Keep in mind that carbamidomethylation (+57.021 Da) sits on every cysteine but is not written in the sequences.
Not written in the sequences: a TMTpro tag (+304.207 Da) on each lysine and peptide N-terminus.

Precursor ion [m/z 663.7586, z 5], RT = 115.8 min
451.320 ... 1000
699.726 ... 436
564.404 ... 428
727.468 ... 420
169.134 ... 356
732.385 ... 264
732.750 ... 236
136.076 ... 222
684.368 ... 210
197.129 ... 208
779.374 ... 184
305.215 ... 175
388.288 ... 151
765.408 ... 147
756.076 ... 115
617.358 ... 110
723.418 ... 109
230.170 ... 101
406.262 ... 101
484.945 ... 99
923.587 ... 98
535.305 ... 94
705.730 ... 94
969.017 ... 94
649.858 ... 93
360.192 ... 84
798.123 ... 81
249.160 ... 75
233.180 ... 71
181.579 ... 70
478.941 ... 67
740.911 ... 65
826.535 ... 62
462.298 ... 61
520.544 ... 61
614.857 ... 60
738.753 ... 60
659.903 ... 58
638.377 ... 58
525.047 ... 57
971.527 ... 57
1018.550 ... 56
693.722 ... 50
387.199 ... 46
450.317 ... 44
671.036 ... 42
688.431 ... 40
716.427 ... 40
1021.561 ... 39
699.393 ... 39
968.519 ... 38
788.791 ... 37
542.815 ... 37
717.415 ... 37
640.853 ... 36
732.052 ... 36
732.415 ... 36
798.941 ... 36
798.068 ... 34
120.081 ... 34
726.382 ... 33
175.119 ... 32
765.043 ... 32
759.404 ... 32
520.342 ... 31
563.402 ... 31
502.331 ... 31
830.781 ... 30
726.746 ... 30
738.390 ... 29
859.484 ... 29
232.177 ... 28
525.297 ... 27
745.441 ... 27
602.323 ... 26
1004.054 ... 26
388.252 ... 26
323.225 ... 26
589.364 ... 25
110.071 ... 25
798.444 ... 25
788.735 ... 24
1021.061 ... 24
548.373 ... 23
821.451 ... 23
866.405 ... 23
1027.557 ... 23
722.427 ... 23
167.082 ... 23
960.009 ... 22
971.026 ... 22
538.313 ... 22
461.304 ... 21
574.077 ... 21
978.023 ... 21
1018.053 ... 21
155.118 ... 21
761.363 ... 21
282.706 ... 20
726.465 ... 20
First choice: TEEDSKS(ph)IKS(ph)DVPVYLK 95%
Modifications: phosphorylation on S7 and phosphorylation on S10
Calculated monoisotopic mass: 3313.7606 Da
Precursor error: -1.2 ppm
Share of listed intensity explained: 51%
Bonds covered: 13 of 16
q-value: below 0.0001
Species: Homo sapiens
Identified fragments: immonium Y (136.076), internal VP-CO (169.134), internal VP (197.129), y2²⁺ (282.706), tag ion (305.215), internal PVY (360.192), b1 (406.262), y1 (451.320), y5²⁺ (462.298), internal SK-H2O (502.331), internal SK (520.342), b2 (535.305), y2 (564.404), y10³⁺ (617.358), b6-H2O²⁺ (640.853), b6²⁺ (649.858), b9³⁺ (671.036), b7-H3PO4²⁺ (684.368), y3 (727.468), b8-H3PO4²⁺ (740.911), b4-H2O (761.363), b11³⁺ (765.043), b4 (779.374), b12³⁺ (798.068), y4 (826.535), b5 (866.405), y5 (923.587)

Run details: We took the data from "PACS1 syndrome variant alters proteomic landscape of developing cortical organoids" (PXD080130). The sample originates from Homo sapiens. Experimental condition: material: cortical organoids. Digested with trypsin. The peptide ions were fragmented by HCD; the mass spectrometer was Orbitrap Fusion Lumos.